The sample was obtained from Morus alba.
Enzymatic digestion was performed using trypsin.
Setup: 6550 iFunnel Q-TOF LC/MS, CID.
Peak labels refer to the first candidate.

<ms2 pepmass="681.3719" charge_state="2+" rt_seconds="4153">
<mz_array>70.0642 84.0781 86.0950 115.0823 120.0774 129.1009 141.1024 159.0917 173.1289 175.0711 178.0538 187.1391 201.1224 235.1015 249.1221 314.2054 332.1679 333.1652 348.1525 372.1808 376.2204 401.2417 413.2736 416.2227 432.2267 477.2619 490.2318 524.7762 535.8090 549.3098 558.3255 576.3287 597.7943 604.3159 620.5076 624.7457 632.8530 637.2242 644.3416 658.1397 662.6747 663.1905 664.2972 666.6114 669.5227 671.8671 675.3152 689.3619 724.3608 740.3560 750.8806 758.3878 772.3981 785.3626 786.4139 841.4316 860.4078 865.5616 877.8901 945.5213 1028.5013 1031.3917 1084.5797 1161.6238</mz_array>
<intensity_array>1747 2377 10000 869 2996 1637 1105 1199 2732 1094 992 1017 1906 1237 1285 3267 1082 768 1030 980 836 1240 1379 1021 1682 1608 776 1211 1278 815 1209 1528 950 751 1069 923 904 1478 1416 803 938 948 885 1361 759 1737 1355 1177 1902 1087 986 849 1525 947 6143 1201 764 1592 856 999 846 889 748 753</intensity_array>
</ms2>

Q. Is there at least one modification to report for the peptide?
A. Modifications to report: none.

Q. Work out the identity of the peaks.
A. 432.2267 y4, 689.3619 y7, 786.4139 y8, 524.7762 y10^2+, 1161.6238 y11, 201.1224 b2, 314.2054 b3, 129.1009 y1-18, 558.3255 b5-18, 173.1289 a2, 376.2204 internal LYV, 70.0642 immonium P, 86.0950 immonium L/I

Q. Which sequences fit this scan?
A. SILYVPAVSPMGK
Match confidence: very likely

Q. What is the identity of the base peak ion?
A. The signal at m/z 86.0950 is annotated immonium L/I: the immonium ion of leucine or isoleucine.

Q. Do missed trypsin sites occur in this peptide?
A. No missed sites.